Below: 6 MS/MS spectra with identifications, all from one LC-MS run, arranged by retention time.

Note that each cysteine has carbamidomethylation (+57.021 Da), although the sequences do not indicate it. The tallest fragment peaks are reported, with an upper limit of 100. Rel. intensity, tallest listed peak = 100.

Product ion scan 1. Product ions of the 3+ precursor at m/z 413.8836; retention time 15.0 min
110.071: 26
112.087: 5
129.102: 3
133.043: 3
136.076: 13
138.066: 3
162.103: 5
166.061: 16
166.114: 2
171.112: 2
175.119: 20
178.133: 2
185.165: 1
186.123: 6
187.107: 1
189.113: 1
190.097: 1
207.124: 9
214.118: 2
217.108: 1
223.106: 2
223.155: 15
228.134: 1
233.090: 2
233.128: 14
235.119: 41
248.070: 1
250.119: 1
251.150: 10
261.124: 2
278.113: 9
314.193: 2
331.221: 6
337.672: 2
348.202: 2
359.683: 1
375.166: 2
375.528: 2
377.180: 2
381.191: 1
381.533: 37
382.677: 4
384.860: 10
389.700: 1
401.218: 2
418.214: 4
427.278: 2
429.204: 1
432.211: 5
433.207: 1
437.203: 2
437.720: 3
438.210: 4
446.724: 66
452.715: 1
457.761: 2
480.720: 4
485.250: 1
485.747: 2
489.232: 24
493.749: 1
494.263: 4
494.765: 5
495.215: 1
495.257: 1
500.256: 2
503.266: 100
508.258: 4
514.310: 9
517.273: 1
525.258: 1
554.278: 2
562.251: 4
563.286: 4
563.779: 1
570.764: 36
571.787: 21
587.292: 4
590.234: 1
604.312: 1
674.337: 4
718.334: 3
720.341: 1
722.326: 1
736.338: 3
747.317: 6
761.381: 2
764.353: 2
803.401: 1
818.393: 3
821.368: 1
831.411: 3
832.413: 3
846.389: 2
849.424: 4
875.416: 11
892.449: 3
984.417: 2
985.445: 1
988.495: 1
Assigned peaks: 110.071 is Imm-H; 112.087 is Imm-R-NH3; 133.043 is Imm-C(cam); 166.114 is y2^2+; 171.112 is internal LG; 175.119 is y1; 207.124 is a2; 217.108 is b2-H2O; 223.155 is internal HL-CO; 228.134 is internal LGG; 235.119 is b2; 248.070 is internal SC; 251.150 is internal HL; 314.193 is y2-NH3; 331.221 is y2; 337.672 is y5-NH3^2+; 348.202 is b3; 381.191 is y6-NH3^2+; 381.533 is y10^3+; 389.700 is y6^2+; 418.214 is y7^2+; 427.278 is y3-NH3; 437.720 is y8-H2O^2+; 438.210 is y8-NH3^2+; 446.724 is y8^2+; 494.263 is y9-H2O^2+; 503.266 is y9^2+; 514.310 is y4-NH3; 563.286 is y10-NH3^2+; 674.337 is y5-NH3; 818.393 is y7-NH3; 875.416 is y8-NH3; 892.449 is y8; 988.495 is y9-NH3
Top hit: PHLGGSCSLRR
Match probability: 99%
Modifications: only the fixed ones | Formula: C50H86N20O15S | Order not shown by the fragments: S6-L9

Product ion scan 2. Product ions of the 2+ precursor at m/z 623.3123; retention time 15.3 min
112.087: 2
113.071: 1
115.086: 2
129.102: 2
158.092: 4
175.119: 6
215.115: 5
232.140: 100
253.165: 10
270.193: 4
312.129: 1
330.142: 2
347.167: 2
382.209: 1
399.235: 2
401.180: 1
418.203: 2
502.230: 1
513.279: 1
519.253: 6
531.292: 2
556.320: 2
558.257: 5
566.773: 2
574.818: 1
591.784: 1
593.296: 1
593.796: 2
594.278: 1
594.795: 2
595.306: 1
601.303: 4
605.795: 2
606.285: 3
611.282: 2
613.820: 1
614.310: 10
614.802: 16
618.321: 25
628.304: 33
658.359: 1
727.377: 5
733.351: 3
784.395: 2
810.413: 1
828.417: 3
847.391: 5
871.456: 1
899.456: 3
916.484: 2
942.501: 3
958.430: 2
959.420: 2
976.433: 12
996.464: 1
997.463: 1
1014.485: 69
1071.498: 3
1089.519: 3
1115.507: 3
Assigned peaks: 112.087 is Imm-R-NH3; 158.092 is y1-NH3; 175.119 is y1; 215.115 is y2-NH3; 232.140 is y2; 253.165 is b2-NH3; 270.193 is b2; 330.142 is y3-NH3; 347.167 is y3; 382.209 is b3-NH3; 399.235 is b3; 401.180 is y4-NH3; 418.203 is y4; 502.230 is y5-NH3; 513.279 is b4; 519.253 is y5; 558.257 is y10-NH3^2+; 566.773 is y10^2+; 611.282 is b5-NH3; 614.310 is p-H2O^2+; 614.802 is p-NH3^2+; 618.321 is y6; 628.304 is b5; 727.377 is b6; 733.351 is y7; 810.413 is b7-H2O; 828.417 is b7; 847.391 is y8; 899.456 is b8; 958.430 is y9-H2O; 976.433 is y9; 997.463 is b9-NH3; 1014.485 is b9; 1071.498 is b10; 1115.507 is y10-NH3
Top hit: IRENDVTADGR
Match probability: 99%
Modifications: none | Formula: C49H84N18O20 | Order not shown by the fragments: none

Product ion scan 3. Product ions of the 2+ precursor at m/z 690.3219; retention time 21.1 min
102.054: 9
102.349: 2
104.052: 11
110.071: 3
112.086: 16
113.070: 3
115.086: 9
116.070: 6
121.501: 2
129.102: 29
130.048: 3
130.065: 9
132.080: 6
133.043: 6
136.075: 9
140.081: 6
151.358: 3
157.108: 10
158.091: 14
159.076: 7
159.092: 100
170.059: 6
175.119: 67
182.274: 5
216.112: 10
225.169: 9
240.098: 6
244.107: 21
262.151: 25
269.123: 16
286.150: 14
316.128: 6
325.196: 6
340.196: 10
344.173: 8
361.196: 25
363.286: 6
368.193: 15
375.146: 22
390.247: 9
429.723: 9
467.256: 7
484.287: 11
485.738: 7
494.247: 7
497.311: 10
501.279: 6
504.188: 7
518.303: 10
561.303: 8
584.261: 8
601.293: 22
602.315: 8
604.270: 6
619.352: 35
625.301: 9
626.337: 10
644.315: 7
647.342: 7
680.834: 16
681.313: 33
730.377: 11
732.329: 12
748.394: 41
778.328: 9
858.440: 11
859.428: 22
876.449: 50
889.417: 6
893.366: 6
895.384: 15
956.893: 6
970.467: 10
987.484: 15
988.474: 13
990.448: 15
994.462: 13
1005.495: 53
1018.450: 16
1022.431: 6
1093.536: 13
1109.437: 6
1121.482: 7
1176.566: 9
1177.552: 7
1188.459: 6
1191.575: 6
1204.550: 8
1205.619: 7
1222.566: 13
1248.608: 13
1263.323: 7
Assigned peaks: 102.054 is Imm-E; 104.052 is Imm-M; 112.086 is Imm-R-NH3; 157.108 is y1-H2O; 158.091 is y1-NH3; 159.092 is Imm-W; 175.119 is y1; 216.112 is internal GW-CO; 244.107 is internal GW; 262.151 is y2; 316.128 is internal WE; 375.146 is b3; 390.247 is y3; 429.723 is y7-H2O^2+; 494.247 is y8-H2O^2+; 501.279 is y4-NH3; 504.188 is b4; 518.303 is y4; 619.352 is y5; 681.313 is p-H2O^2+; 730.377 is y6-H2O; 748.394 is y6; 858.440 is y7-H2O; 859.428 is y7-NH3; 876.449 is y7; 987.484 is y8-H2O; 988.474 is y8-NH3; 1005.495 is y8; 1191.575 is y9; 1248.608 is y10
Top hit: MGWEQETQKSR
Match probability: 99%
Modifications: none | Formula: C57H90N18O20S | Order not shown by the fragments: none

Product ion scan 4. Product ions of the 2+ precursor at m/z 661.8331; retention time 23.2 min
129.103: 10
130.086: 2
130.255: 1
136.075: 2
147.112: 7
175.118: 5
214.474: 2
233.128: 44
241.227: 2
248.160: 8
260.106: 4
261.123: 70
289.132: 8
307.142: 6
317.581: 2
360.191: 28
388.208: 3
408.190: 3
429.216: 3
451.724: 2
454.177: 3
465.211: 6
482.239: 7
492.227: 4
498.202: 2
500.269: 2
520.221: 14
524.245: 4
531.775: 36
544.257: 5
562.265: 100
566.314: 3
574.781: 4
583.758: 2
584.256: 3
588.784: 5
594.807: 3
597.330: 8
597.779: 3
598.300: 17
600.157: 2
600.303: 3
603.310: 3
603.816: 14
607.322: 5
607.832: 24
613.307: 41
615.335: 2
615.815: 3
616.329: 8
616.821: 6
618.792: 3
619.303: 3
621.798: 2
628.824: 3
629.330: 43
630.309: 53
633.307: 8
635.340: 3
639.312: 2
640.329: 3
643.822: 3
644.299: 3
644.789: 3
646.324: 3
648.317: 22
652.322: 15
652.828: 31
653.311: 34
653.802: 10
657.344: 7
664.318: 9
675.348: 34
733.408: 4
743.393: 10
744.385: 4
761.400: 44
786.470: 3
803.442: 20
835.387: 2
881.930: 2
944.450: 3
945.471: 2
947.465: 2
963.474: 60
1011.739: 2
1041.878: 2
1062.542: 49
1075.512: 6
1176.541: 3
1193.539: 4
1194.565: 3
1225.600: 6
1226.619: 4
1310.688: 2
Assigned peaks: 129.103 is y1-H2O; 130.086 is y1-NH3; 136.075 is Imm-Y; 147.112 is y1; 233.128 is a2; 248.160 is y2; 260.106 is internal VC; 261.123 is b2; 289.132 is internal CK; 360.191 is b3; 408.190 is y3; 465.211 is y4; 482.239 is y8^2+; 492.227 is a4; 520.221 is b4; 531.775 is y9^2+; 544.257 is y5-H2O; 562.265 is y5; 588.784 is b10^2+; 613.307 is y10^2+; 630.309 is b5-H2O; 648.317 is b5; 652.828 is p-H2O^2+; 657.344 is y6-H2O; 675.348 is y6; 733.408 is a6; 743.393 is b6-H2O; 761.400 is b6; 803.442 is y7; 945.471 is y8-H2O; 963.474 is y8; 1062.542 is y9; 1075.512 is b9; 1176.541 is b10; 1225.600 is y10
Top hit: PYVCKLPGCTK
Match probability: 99%
Modifications: only the fixed ones | Formula: C58H95N15O16S2 | Order not shown by the fragments: none

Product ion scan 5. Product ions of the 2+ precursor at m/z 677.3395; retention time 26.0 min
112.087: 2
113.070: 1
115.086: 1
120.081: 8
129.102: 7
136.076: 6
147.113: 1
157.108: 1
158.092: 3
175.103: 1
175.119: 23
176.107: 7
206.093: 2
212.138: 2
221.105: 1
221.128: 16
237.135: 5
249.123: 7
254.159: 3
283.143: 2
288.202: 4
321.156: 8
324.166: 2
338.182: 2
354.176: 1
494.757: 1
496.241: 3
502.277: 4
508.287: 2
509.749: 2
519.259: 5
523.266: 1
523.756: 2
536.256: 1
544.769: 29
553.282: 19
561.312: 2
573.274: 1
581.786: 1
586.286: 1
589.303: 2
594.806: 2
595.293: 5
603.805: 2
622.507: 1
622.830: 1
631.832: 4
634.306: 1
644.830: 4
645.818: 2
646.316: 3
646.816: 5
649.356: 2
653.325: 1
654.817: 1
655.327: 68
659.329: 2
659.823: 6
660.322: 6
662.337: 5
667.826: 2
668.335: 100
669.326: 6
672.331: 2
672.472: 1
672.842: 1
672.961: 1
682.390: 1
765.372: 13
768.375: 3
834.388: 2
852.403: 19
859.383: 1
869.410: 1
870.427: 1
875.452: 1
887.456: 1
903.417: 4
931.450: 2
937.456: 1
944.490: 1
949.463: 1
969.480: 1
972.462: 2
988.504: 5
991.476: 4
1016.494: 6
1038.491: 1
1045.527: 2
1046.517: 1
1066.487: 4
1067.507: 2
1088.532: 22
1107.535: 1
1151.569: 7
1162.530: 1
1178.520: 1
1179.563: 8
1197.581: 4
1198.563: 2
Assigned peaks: 112.087 is Imm-R-NH3; 120.081 is Imm-F; 136.076 is Imm-Y; 157.108 is y1-H2O; 158.092 is y1-NH3; 175.119 is y1; 221.128 is a2; 249.123 is b2; 254.159 is internal PR; 321.156 is y2-NH3; 338.182 is y2; 496.241 is y8-NH3^2+; 502.277 is b4; 508.287 is y4; 544.769 is y9-NH3^2+; 553.282 is y9^2+; 561.312 is a5; 589.303 is b5; 594.806 is y10-H2O^2+; 595.293 is y10-NH3^2+; 603.805 is y10^2+; 668.335 is p-H2O^2+; 765.372 is y6; 834.388 is y7-H2O; 852.403 is y7; 903.417 is b8; 988.504 is a9; 991.476 is y8-NH3; 1016.494 is b9; 1088.532 is y9-NH3; 1151.569 is a10; 1162.530 is b10-NH3; 1179.563 is b10
Top hit: FTPRSPCGLYR
Match probability: 99%
Modifications: only the fixed ones | Formula: C60H92N18O16S | Order not shown by the fragments: P3-R4, P6-C7

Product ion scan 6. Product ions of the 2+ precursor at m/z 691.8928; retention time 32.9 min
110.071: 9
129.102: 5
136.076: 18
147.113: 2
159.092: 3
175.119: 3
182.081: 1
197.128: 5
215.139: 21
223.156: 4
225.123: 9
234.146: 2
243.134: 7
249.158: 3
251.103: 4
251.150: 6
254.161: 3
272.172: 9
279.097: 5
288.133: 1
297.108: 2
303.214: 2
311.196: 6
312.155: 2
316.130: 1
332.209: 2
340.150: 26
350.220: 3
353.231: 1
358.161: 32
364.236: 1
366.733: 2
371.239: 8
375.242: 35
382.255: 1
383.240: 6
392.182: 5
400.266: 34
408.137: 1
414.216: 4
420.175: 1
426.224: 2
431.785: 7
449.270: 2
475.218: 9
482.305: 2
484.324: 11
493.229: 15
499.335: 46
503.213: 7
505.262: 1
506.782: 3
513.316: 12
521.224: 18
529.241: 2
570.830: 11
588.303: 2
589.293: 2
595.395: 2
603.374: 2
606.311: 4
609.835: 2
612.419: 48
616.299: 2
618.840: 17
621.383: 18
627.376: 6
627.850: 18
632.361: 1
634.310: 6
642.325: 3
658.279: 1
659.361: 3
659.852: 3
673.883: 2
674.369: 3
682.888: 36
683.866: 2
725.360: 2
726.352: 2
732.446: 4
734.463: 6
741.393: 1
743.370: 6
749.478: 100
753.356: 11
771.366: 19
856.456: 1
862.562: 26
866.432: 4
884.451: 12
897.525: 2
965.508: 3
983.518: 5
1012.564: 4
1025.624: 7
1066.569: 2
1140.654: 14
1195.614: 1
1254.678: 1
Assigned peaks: 110.071 is Imm-H; 129.102 is y1-H2O; 136.076 is Imm-Y; 147.113 is y1; 197.128 is internal VP; 215.139 is a2; 223.156 is internal IH-CO; 225.123 is b2-H2O; 243.134 is b2; 251.103 is internal DY-CO; 251.150 is internal IH; 254.161 is internal PR; 279.097 is internal DY; 303.214 is y2; 340.150 is b3-H2O; 350.220 is internal HIV; 353.231 is internal VPR; 358.161 is b3; 364.236 is internal IHI; 366.733 is y6-NH3^2+; 375.242 is y6^2+; 382.255 is y3-H2O; 383.240 is y3-NH3; 392.182 is internal LDY; 400.266 is y3; 414.216 is internal YIH; 431.785 is y7^2+; 482.305 is y4-NH3; 493.229 is a4; 499.335 is y4; 503.213 is b4-H2O; 505.262 is internal LDYI; 513.316 is y8^2+; 521.224 is b4; 529.241 is internal DYIH; 570.830 is y9^2+; 595.395 is y5-NH3; 606.311 is a5; 609.835 is b10-H2O^2+; 612.419 is y5; 616.299 is b5-H2O; 618.840 is b10^2+; 627.376 is y10^2+; 634.310 is b5; 682.888 is p-H2O^2+; 732.446 is y6-NH3; 743.370 is a6; 749.478 is y6; 753.356 is b6-H2O; 771.366 is b6; 856.456 is a7; 862.562 is y7; 866.432 is b7-H2O; 884.451 is b7; 965.508 is b8-H2O; 983.518 is b8; 1025.624 is y8; 1140.654 is y9
Top hit: ELDYIHIVPRK
Match probability: 99%
Modifications: none | Formula: C64H103N17O17 | Order not shown by the fragments: none

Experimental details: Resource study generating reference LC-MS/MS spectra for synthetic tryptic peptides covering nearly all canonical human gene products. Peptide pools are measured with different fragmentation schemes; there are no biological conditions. Conditions of this sample: run type: standard. How were the ions fragmented? By HCD. The sample consists of synthetic peptides.